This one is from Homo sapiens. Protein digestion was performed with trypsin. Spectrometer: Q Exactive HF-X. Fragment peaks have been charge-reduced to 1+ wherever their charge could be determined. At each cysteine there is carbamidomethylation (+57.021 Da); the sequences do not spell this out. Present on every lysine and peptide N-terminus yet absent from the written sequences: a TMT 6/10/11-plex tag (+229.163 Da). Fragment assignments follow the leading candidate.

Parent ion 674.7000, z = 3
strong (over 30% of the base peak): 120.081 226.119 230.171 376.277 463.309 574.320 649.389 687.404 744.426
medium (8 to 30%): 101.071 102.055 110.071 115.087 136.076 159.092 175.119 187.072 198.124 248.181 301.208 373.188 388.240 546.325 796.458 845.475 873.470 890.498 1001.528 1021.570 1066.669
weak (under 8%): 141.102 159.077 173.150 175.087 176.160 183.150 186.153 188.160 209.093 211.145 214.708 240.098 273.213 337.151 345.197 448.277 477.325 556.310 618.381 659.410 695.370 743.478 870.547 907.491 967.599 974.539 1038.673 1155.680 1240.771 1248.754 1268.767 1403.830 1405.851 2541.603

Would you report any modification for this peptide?
Modifications to report: none.

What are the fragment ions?
imm(Q) (101.07); imm(E) (102.06); imm(F) (120.08); internal GE-28 (159.08); imm(W) (159.09); internal GE (187.07); internal QP-28 (198.12); internal QP (226.12); intact tag (230.17); a1 (273.21); b1 (301.21); internal PQF (373.19); y1 (376.28); b2 (388.24); y2 (463.31); a3 (546.33); b3-18 (556.31); b3 (574.32); y3 (649.39); a4 (659.41); b4 (687.40); b5 (744.43); y4 (796.46); a6 (845.48); b6 (873.47); y5-17 (907.49); b7 (1001.53); y6 (1021.57)

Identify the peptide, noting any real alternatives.
1) ASWLGEQPQFWSK	high

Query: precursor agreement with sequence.
That is an error of +0.3 ppm, since the calculated m/z is 674.6998.

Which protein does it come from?
ETS-related transcription factor Elf-3 (ELF3, P78545), residues 57 to 69.